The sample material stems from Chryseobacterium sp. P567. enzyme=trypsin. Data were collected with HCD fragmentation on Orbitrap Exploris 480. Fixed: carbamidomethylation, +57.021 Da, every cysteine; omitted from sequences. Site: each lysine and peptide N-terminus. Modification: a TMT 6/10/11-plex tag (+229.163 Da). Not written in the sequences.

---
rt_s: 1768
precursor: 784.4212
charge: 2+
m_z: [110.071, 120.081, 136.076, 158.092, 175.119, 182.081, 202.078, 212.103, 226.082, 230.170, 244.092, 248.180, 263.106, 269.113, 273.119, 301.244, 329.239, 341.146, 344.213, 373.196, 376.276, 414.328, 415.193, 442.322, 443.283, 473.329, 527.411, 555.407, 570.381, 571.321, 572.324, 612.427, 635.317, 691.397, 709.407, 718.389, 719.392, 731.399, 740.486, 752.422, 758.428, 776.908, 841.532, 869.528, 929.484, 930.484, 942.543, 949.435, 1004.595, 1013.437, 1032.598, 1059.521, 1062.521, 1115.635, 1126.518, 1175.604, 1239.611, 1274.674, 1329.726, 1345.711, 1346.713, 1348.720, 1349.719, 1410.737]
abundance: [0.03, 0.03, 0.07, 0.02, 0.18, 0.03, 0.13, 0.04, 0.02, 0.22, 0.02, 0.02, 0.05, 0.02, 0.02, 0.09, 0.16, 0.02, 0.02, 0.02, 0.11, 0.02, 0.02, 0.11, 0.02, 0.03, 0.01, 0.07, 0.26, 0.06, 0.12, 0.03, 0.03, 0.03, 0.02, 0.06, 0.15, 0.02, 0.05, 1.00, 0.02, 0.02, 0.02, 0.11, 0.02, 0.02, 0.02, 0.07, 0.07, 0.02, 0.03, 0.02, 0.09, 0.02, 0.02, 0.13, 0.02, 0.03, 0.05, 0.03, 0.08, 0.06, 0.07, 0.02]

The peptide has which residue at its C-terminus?
R, that is, arginine.

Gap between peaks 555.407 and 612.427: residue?
They sit 57.020 apart, and that matches glycine (G) (residue mass 57.021).

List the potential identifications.
VIIGQEYM[Oxidation]VDR (99%)

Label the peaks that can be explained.
y1 at 175.12 | y8 at 1013.44 | y9 at 1126.52 | y10 at 1239.61 | b1 at 329.24 | b2 at 442.32 | b3 at 555.41 | b4 at 612.43 | b5 at 740.49 | b6 at 869.53 | b7 at 1032.60 | y1-NH3 at 158.09 | y2-NH3 at 273.12 | y5-CH4SO at 635.32 | y8-CH4SO at 949.44 | y9-CH4SO at 1062.52 | y10-CH4SO at 1175.60 | b8-CH4SO at 1115.64 | b10-CH4SO at 1329.73 | a1 at 301.24 | a2 at 414.33 | a3 at 527.41 | a6 at 841.53 | a7 at 1004.60 | precursor-CH4SO^2 at 752.42 | Imm-Y at 136.08 | whole tag at 230.17